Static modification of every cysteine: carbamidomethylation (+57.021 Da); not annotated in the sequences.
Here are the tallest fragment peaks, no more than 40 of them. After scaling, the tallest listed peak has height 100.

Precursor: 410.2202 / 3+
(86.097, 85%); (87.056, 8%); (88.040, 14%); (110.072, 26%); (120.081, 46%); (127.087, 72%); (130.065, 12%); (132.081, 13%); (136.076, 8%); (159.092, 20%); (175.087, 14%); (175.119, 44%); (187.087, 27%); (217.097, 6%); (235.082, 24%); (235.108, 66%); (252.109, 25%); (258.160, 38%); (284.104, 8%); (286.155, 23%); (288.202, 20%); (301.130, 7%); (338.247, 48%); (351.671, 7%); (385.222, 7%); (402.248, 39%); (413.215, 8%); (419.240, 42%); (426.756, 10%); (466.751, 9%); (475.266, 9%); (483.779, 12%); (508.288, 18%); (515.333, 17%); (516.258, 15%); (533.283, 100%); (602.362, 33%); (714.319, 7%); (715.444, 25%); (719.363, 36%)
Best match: DFNHLSLNLR - 99%
Modifications: none
Elemental formula: C54H85N17O16
Matched intensity: 47%
Bond coverage: 8 of 9
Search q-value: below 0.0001
Organism: Nematostella vectensis
Measured neutral mass: 1227.639 Da
Peaks accounted for:
| m/z | ion |
|---|---|
| 175.12 | y1 |
| 288.20 | y2 |
| 402.25 | y3 |
| 515.33 | y4 |
| 602.36 | y5 |
| 715.44 | y6 |
| 426.76 | y7++ |
| 483.78 | y8++ |
| 714.32 | b6 |
| 385.22 | y3-NH3 |
| 475.27 | y8-NH3++ |
| 88.04 | a1 |
| 235.11 | a2 |
| 252.11 | int(NH) |
| 86.10 | imm. L/I |
| 87.06 | imm. N |
| 110.07 | imm. H |
| 120.08 | imm. F |

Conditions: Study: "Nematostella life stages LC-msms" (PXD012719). In terms of species, the sample is from Nematostella vectensis. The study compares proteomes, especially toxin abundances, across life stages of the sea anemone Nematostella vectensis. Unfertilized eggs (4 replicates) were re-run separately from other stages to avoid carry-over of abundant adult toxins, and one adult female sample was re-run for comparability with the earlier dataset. Enzyme used for proteolysis: trypsin. MS/MS on Q Exactive, fragmentation by HCD.